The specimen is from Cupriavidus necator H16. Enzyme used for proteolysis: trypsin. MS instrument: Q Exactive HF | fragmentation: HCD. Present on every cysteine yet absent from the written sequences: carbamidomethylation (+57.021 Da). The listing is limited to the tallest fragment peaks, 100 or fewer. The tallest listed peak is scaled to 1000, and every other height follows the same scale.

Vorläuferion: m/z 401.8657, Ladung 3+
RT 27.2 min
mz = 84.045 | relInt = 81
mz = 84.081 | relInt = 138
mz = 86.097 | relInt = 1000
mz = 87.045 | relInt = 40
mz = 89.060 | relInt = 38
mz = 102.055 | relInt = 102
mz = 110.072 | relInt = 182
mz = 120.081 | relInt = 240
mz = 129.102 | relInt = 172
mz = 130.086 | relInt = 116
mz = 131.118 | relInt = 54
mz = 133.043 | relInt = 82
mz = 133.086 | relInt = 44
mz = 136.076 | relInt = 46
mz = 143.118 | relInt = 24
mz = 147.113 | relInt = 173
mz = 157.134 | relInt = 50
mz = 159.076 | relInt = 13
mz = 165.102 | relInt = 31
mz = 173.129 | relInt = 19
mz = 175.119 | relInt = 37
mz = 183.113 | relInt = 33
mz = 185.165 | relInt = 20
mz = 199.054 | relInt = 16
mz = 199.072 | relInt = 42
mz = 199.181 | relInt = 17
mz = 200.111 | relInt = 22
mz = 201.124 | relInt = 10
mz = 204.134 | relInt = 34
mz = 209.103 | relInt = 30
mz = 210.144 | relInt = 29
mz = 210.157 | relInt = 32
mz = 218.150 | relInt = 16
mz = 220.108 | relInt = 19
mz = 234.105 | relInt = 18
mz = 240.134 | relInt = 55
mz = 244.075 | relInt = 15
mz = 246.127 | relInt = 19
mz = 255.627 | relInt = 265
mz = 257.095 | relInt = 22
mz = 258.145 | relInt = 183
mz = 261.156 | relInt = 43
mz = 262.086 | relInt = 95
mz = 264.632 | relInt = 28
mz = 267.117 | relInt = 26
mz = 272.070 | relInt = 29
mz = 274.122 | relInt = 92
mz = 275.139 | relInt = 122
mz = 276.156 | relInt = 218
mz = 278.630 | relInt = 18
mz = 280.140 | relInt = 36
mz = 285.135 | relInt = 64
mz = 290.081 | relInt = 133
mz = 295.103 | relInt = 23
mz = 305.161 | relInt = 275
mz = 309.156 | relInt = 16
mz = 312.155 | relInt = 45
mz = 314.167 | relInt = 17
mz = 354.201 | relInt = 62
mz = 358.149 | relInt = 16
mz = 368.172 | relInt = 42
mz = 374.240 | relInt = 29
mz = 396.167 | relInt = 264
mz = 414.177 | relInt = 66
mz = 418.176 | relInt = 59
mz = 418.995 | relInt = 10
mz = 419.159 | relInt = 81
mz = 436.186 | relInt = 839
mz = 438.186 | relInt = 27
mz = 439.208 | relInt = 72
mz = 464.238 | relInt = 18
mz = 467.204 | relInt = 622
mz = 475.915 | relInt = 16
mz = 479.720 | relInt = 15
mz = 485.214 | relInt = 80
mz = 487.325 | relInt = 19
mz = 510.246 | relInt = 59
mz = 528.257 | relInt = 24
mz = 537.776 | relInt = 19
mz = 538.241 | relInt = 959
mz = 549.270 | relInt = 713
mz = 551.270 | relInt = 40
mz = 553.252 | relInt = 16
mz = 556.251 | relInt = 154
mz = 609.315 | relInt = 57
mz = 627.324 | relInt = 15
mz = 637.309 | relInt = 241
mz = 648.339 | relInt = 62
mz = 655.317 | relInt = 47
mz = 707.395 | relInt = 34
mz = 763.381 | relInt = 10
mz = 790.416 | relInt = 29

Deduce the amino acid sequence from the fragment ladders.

The precursor sits at m/z 401.8657 with charge 3+, so the neutral mass is 1202.575 Da.

Stepping through the y ions from the C-terminus, beginning from water plus a proton (19.018):
y1 147.113: +128.095 = K
y2 276.156: +129.043 = E
y3 436.186: +160.030 = C(+57.02)
y4 549.270: +113.084 = L/I
y5 648.339: +99.069 = V
y7 790.416: +142.077 = perhaps A + A
Difference between MH+ and the last y ion: 413.17 = an open gap

b fragments, read from the N-terminus, starting with one proton (1.007):
b(n) 414.177: +413.170 = an open gap
b(n) 485.214: +71.037 = A
b(n) 556.251: +71.037 = A
b(n) 655.317: +99.066 = V

Sequence with mass gaps: <gap 413.170>AAVLCEK. Leu and Ile weigh the same, so both are written L.

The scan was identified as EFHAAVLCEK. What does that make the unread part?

413.170: EFH, 413.170 by calculation
Total: 1202.575 Da calculated, 1202.575 Da from the precursor.

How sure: 0.99
Ions assigned:
  84.045 imm E-H2O
  84.081 imm K-NH3
  86.097 imm L/I
  102.055 a1
  110.072 imm H
  120.081 imm F
  129.102 y1-H2O
  130.086 y1-NH3
  133.043 imm C(cam)
  147.113 y1
  209.103 HA internal
  234.105 b4-H2O(2+)
  246.127 LC-CO internal
  258.145 y2-H2O
  262.086 CE-CO internal
  272.070 CE-H2O internal
  274.122 LC internal
  275.139 y4(2+)
  276.156 y2
  278.630 b5(2+)
  280.140 HAA internal
  285.135 FH internal
  290.081 CE internal
  396.167 b3-H2O
  414.177 b3
  418.176 y3-H2O
  419.159 y3-NH3
  436.186 y3
  464.238 y8(2+)
  467.204 b4-H2O
  485.214 b4
  528.257 a5
  537.776 y9(2+)
  538.241 b5-H2O
  549.270 y4
  556.251 b5
  627.324 a6
  637.309 b6-H2O
  648.339 y5
  655.317 b6
  790.416 y7